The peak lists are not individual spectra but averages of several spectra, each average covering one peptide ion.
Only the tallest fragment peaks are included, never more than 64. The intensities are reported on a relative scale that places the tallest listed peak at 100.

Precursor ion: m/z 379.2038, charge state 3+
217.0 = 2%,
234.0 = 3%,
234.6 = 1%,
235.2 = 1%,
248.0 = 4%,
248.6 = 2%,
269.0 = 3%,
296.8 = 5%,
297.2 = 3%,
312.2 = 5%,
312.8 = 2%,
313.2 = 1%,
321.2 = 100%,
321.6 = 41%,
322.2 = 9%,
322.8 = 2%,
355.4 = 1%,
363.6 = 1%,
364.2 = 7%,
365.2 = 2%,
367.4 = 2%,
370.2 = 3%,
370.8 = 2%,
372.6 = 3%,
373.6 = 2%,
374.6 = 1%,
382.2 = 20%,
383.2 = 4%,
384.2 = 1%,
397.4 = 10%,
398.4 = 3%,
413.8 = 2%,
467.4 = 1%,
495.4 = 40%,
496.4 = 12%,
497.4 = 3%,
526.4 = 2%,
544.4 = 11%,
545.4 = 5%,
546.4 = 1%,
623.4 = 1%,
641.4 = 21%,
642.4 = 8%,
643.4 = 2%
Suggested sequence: HMLLPFSYK, probability 99%
Mods: none
Explained intensity: 67%
Cleavages seen: 4 of 8
Fragment assignments: 296.8: b5++, 321.2: y5++, 364.2: b3-H2O, 365.2: b3-H2O 13C, 370.2: b6++, 382.2: b3, 383.2: b3 13C, 397.4: y3, 398.4: y3 13C, 495.4: b4 or b8++, 544.4: y4, 545.4: y4 13C, 641.4: y5, 642.4: y5 13C

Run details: The specimen is from Danio rerio. MS2 fragmentation method: CID. Expect fragment mass errors of up to 0.5 m/z.